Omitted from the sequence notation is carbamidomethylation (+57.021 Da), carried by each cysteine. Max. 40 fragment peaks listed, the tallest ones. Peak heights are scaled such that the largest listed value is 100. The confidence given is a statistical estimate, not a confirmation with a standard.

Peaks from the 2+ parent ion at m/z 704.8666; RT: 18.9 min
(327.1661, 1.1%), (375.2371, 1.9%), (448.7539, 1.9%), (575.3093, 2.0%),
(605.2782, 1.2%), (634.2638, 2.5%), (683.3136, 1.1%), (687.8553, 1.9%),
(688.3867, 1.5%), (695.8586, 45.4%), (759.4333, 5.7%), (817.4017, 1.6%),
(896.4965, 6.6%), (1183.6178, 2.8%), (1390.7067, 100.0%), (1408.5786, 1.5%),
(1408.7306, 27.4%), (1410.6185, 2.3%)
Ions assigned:
ion	m/z
y3 +SLR	375.2371
y5 +AE	575.3093
y6 +L	688.3867
y7 +A	759.4333
y8 +H	896.4965
y8^2	448.7539
y10 +TW	1183.6178
b3 +QPT	327.1661
b7-NH3	817.4017
p-H2O^2	695.8586
p	1408.7306
First choice: QPTWHALAESLR
Match confidence: firm, 99%
Monoisotopic mass: 1407.7259 Da | Matched intensity: 47% | Backbone bonds with an ion: 7 of 11 | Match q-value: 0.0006 | Protein match: Nitroreductase (Amuc_2137, B2UPR8) | Position in protein: 29-40 | Species: Akkermansia muciniphila | Measured neutral mass: 1407.719 Da | Order not fixed by the main ion series: Q1-P2, A8-E9, S10-R12

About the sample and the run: The sample was obtained from Akkermansia muciniphila ATCC BAA-835. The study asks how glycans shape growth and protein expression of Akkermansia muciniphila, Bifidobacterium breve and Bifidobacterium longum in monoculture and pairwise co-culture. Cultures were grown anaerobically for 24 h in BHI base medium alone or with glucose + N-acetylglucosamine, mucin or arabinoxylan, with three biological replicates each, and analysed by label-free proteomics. Recorded for this sample: strain: ATCC BAA-835; treatment: monoculture; medium: BHI base medium; material: cell pellet; time: 24 h. Proteolytic enzyme: trypsin. Instrument: timsTOF Pro.